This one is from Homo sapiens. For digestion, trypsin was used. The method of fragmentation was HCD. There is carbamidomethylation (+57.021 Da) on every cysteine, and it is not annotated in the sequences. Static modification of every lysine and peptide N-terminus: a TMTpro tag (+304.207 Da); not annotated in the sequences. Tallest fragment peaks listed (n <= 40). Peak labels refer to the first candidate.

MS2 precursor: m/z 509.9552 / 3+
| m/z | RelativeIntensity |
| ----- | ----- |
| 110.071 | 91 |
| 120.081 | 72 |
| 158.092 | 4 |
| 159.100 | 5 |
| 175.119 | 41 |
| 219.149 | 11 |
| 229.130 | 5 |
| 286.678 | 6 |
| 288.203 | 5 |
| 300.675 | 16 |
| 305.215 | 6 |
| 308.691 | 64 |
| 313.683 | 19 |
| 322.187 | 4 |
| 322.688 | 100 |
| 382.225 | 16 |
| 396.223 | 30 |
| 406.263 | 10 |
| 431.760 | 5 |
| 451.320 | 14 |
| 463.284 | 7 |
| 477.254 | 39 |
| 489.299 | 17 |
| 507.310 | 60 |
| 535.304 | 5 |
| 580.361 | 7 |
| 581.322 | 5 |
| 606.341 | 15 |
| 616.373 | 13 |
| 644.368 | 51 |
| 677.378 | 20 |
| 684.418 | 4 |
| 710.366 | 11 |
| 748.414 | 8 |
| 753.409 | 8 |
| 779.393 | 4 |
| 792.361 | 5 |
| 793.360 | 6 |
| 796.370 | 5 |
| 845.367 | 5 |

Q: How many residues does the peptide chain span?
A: The peptide has 9 residues.

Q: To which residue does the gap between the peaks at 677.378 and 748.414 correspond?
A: Observed 71.036, residue mass 71.037, matched to alanine (A).

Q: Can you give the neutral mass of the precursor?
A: From (m/z − 1.00728) × 3 we get 1526.844 Da.

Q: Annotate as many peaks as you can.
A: 451.320 y1 | 580.361 y2 | 535.304 b2 | 606.341 b3 | 677.378 b4 | 748.414 b5 | 406.263 a1 | 507.310 a2 | 305.215 cleaved tag

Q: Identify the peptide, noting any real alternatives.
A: ETAAAAEEK
Probability: 0.98
Close rivals: none

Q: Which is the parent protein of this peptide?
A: Homeobox protein Hox-A11 (HOXA11, P31270), residues 202 to 210.

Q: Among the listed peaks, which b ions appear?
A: b2, b3, b4 and b5.

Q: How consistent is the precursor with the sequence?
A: m/z (calc) = 509.9552; error = 0.0 ppm.